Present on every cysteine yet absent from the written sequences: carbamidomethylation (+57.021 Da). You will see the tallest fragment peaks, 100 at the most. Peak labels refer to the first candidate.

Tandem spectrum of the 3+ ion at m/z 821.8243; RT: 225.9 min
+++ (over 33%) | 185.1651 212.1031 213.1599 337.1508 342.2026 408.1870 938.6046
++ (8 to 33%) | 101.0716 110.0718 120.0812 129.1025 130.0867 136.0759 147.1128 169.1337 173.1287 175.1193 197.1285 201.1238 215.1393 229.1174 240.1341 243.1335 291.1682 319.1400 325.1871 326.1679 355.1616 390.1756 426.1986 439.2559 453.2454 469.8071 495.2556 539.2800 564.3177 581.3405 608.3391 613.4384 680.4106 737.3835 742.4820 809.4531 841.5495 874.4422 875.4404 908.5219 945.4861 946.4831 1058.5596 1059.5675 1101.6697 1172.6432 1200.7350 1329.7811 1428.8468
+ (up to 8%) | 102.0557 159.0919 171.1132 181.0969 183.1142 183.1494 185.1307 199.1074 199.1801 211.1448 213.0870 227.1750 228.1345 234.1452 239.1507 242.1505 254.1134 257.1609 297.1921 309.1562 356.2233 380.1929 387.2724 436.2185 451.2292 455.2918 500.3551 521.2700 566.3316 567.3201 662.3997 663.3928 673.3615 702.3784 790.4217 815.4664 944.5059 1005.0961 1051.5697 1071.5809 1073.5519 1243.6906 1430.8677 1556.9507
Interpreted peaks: immonium Q 101.0716, immonium E 102.0557, immonium Y 136.0759, y1 175.1193, a2 185.1651, b2 213.1599, y2-17 257.1609, int. LPN 325.1871, b3 342.2026, y3 387.2724, int. PVEL 439.2559, int. PNIQ 453.2454, b4 455.2918, y8^2 469.8071, y4 500.3551, int. PNIQK 581.3405, y5 613.4384, int. PNIQKV 680.4106, y6 742.4820, y7 841.5495, y8 938.6046, y17^2 1005.0961, y9 1101.6697, y10 1200.7350, y11 1329.7811, y12 1428.8468, y13 1556.9507
Matches:
1. VIELPNIQKVEVYPVELLLVR (prob. 99%)
Mods: none
Monoisotopic mass: 2462.4512 Da
Species: Homo sapiens
Measured neutral mass: 2462.451 Da

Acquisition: The sample was prepared from Homo sapiens. Sample details: material: peripheral blood mononuclear cells; treatment: inflammatory stimulation; extract: cytoplasmic protein fraction; method: Q Exactive, shotgun LC-MS/MS. Proteins were proteolysed with trypsin. Precursors were fragmented using HCD.